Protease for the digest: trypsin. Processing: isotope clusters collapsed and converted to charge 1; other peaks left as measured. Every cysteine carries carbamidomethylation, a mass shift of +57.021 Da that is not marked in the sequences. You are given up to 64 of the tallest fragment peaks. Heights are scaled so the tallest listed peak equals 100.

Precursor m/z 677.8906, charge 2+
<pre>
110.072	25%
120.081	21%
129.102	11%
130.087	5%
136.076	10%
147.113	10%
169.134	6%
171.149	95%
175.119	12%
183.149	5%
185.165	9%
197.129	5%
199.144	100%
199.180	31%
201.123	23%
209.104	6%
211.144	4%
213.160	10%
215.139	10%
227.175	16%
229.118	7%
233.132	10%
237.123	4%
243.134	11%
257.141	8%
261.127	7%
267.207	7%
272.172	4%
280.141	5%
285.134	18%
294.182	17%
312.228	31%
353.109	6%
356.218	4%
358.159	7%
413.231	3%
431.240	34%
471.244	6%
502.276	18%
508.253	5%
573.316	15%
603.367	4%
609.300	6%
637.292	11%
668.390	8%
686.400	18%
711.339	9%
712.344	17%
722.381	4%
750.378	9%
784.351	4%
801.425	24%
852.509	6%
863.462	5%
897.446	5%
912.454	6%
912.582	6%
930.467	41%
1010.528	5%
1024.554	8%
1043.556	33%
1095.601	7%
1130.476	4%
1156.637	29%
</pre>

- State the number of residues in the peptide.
  A total of 12 residues.

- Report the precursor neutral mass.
  1353.767 Da, obtained as 2 × (m/z − 1.00728).

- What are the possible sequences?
  VVLLEDLAAHFK
Assignment confidence: 99%

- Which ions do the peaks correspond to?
  110.072 is immonium H, 120.081 is immonium F, 129.102 is y1-H2O, 130.087 is y1-NH3, 147.113 is y1, 171.149 is a2, 185.165 is int VL-CO, 199.144 is b2, 199.180 is int LL-CO, 201.123 is int DL-CO, 209.104 is int AH, 213.160 is int VL, 215.139 is int LE-CO, 227.175 is int LL, 229.118 is int DL, 243.134 is int LE, 257.141 is int HF-CO, 280.141 is int AAH, 285.134 is int HF, 294.182 is y2, 312.228 is b3, 356.218 is int LLE, 358.159 is int LED, 413.231 is y3-H2O, 431.240 is y3, 471.244 is int LLED, 502.276 is y4, 573.316 is y5, 686.400 is y6, 801.425 is y7, 912.454 is y8-H2O, 930.467 is y8, 1043.556 is y9, 1156.637 is y10